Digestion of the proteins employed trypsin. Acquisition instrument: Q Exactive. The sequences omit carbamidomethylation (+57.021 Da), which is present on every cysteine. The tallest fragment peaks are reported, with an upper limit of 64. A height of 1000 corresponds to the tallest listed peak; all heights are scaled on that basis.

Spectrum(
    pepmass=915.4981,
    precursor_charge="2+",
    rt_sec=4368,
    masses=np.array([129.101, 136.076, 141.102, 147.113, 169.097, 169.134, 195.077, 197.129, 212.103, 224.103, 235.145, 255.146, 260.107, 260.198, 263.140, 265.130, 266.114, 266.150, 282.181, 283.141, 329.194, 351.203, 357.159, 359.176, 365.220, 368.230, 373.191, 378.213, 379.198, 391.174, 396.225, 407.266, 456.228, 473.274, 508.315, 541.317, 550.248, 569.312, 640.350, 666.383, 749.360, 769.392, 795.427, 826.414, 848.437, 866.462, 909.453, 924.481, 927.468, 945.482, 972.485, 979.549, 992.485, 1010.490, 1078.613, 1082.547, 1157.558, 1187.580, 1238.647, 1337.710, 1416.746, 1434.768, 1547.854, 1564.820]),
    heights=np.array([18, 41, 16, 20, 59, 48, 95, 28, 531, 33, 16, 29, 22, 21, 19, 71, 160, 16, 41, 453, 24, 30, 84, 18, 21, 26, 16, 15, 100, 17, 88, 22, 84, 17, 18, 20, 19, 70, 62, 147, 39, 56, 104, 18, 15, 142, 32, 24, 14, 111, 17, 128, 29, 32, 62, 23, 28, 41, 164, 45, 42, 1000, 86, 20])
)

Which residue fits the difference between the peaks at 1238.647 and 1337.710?
That is a gap of 99.063, so it matches valine (V) (residue mass 99.068).

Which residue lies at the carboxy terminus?
K (lysine).

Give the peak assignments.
[(147.113, "y1 +K"), (260.198, "y2 +L"), (407.266, "y3 +F"), (508.315, "y4 +T"), (666.383, "y6 +GT"), (795.427, "y7 +E"), (866.462, "y8 +A"), (979.549, "y9 +L"), (1078.613, "y10 +V"), (1238.647, "y11 +C"), (1337.710, "y12 +V"), (1434.768, "y13 +P"), (1547.854, "y14 +L"), (212.103, "b2 +NP"), (283.141, "b3 +A"), (396.225, "b4 +L"), (129.101, "y1-H2O"), (1416.746, "y13-H2O"), (195.077, "b2-NH3"), (265.130, "b3-H2O"), (266.114, "b3-NH3"), (378.213, "b4-H2O"), (379.198, "b4-NH3"), (255.146, "a3"), (368.230, "a4"), (141.102, "internal PA-CO"), (169.097, "internal PA"), (169.134, "internal PV-CO"), (197.129, "internal PV"), (260.107, "internal VC"), (282.181, "internal PAL"), (357.159, "internal PVC"), (359.176, "internal VCV"), (373.191, "internal CVL"), (456.228, "internal PVCV"), (569.312, "internal PVCVL"), (640.350, "internal PVCVLA")]

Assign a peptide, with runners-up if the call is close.
  NPALPVCVLAEGTTFLK (99%)

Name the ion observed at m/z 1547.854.
m/z 1547.854, ion y14, the last 14 residues (LPVCVLAEGTTFLK), charge 1+.